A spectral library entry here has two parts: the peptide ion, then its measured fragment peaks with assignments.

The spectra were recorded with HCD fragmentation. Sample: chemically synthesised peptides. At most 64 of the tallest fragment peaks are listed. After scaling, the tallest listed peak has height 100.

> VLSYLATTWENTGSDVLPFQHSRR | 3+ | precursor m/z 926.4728
110.071 14 H immonium
120.081 24 F immonium
129.102 30
136.076 48 Y immonium
159.091 18 W immonium
175.119 46 y1
183.149 12
185.165 96 a2
201.123 14 LS internal
213.160 65 b2
223.108 37 SY-CO internal
226.119 18
227.103 12
251.102 31 SY internal
277.155 16 YL internal
282.180 42 b3-H2O
292.103 26
300.192 26 b3
346.177 29 LSY-H2O internal
364.187 44 LSY internal
405.186 22
445.244 12 b4-H2O
458.264 13
464.253 21 y7++
492.223 18
570.328 44 y9++
621.271 27
639.299 15
738.363 19
750.402 14 y13++
753.386 13 PFQHSR internal
798.901 12 y14-NH3++
807.409 33 y14++
863.429 13 y15-NH3++
867.471 16
871.942 20 y15++
872.438 25 y15++ isotope
910.463 56 y7-NH3
928.493 12
957.457 13
964.977 38 y16++
965.476 55 y16++ isotope
965.961 23
1015.495 37 y17++
1044.528 14
1057.525 15 y18-NH3++
1066.017 56 y18++
1066.517 86 y18++ isotope
1067.536 13
1092.548 19 y19-H2O++
1093.023 24 y19-NH3++
1101.542 100 y19++
1139.646 28 y9
1149.587 18 y20-NH3++
1158.091 61 y20++
1158.578 79
1211.632 13
1239.631 17 y21++
1240.125 29 y21++ isotope
1240.609 25
1274.604 23 y22-NH3++
1275.144 12
1283.135 50 y22++
1283.627 94 y22++ isotope
Match confidence: very high

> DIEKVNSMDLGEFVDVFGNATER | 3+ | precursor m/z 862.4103
102.054 6 E immonium
110.071 24
115.086 6
120.081 100 F immonium
129.102 41
133.043 5
136.076 31
141.101 6
147.112 9
155.081 9
158.092 8 y1-NH3
159.091 13
169.096 9
169.133 6
171.111 7 LG internal
173.127 7
175.119 42 y1
183.112 5
183.149 14
187.071 10 GE internal
187.106 7
197.128 9
199.180 5
201.123 51 a2
211.143 12
213.085 6
215.138 6 IE-CO internal
217.133 6
219.150 15 FV-CO internal
226.118 6
227.101 6
227.173 7
229.117 17 b2
233.164 7
240.134 16 EK-H2O internal
243.133 8 IE internal
245.127 7
247.143 7 FV internal
249.123 7 EF-CO internal
258.144 9 EK internal
261.157 6
269.124 6
277.118 8 EF internal
283.140 6
286.139 8 DLG internal
287.134 6 y2-NH3
318.145 5
319.140 7 FGN internal
334.138 6 GEF internal
358.164 7 b3
362.169 11 FVD internal
567.319 6 b5-H2O
585.330 12 b5
590.294 10 y5
647.311 36 y6
753.387 7
794.378 42 y7
799.409 6
893.442 23 y8
917.461 6
1008.471 33 y9
1032.468 14 b9
1107.554 12 y10
1108.535 9
Match confidence: very high

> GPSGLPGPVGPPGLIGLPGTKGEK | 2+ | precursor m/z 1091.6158
127.087 9 a2
129.102 9 y1-H2O
155.082 20 b2
169.134 12
195.149 8
223.144 9
224.103 8 b3-H2O
230.150 6 TK internal
242.114 8 b3
252.134 11 PGP internal
256.129 7 PGT internal
269.161 6
281.124 8 b4-H2O
299.135 12 b4
323.208 31
333.177 15 y3
351.203 23 PGPV internal
366.214 17
380.230 12
384.224 63 a5
394.205 12 b5-H2O
408.224 22 PGPVG internal
412.219 15 b5
461.272 10 y4
478.302 7 PPGLI internal
481.277 8
505.277 8 PGPVGP internal
535.324 9 PPGLIG internal
538.298 9
562.319 5 y5
570.289 13 PGTKGE internal
588.299 8
619.345 6 y6
620.424 5
648.408 9
682.401 14 y14++
698.382 13 y7-H2O
705.429 9
716.394 100 y7
734.419 7 a9
744.437 6
762.415 7 b9
772.436 10
791.441 6 a10
808.975 6 y17++
809.475 8 y17++ isotope
819.433 6 b10
829.476 7 y8
837.984 5
885.519 11
886.010 30 y19++
886.508 75
942.544 7 y20++
999.584 10 y10
1027.635 5
1055.627 15
1169.698 6 y12
1266.743 12 y13
1363.794 24 y14
1420.817 21 y15
1421.819 21 y15 isotope
1617.945 5
1771.021 11 y19
1772.015 13 y19 isotope
Match confidence: very high

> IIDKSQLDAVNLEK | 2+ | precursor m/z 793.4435
129.102 12 y1-H2O
147.112 18 y1
178.201 10
199.180 13 a2
226.118 7
227.174 12 b2
244.128 32 DK internal
276.154 22 y2
342.203 9 b3
389.242 9 y3
470.298 32 b4
503.282 34 y4
554.781 7
557.329 11 b5
599.324 13 b11++
602.350 8 y5
617.317 10
622.846 43 y11++
628.330 7
655.870 13 b12++
667.379 7 b6-H2O
673.388 44 y6
674.377 6
680.359 100 y12++
685.392 16 b6
688.335 10
700.363 6
718.383 9
736.904 16 y13++
739.857 7
753.883 7
761.870 9
764.874 8
770.883 8
771.379 16 y7-NH3
774.876 7
775.380 20
776.365 7
783.886 64
784.411 73
784.938 79 parent-NH3++
785.428 27
787.360 7
788.420 41 y7
798.470 15 b7
799.836 9
808.401 7
901.499 32 y8
913.492 29 b8
914.516 12
1020.619 7
1029.556 18 y9
1030.547 10
1042.415 9
1083.600 21 b10
1116.589 68 y10
1197.635 11 b11
1212.548 8
1239.001 7
1310.719 10 b12
1321.081 7
1359.720 12 y12
1439.771 15 b13
1440.741 13
Match confidence: very high

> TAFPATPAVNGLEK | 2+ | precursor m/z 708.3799
120.081 9 F immonium
129.102 2 y1-H2O
147.112 3 y1
173.092 7 b2
173.128 2
201.123 6
270.145 4 PAT internal
275.139 5
298.139 2
316.153 2
320.160 15 b3
373.208 27
417.202 7
464.758 2 y9++
472.278 5
474.220 4
488.253 2 b5
539.799 7 y11-H2O++
545.262 3
548.804 64 y11++
560.303 2 y5
569.296 3
571.287 2 b6-H2O
573.324 2
587.305 8
589.301 7 b6
613.332 2 y12-H2O++
613.838 2 y12-H2O++ isotope
614.824 2
616.296 2
622.338 41 y12++
623.320 3
630.347 13
636.796 2
654.333 5
658.339 7
659.357 2
670.858 14
676.357 2
679.862 100
686.353 2 b7
690.361 5
698.861 6
699.373 13 parent-H2O++
700.333 2
701.383 16
711.370 2
729.378 7
772.422 16
827.462 17 y8
885.503 6
887.457 2
928.520 4 y9
942.529 8
944.414 2
968.502 8
969.488 5
986.509 5
999.547 4 y10
1043.581 5
1096.599 32 y11
1158.606 6
1180.441 2
1245.641 3
Match confidence: very high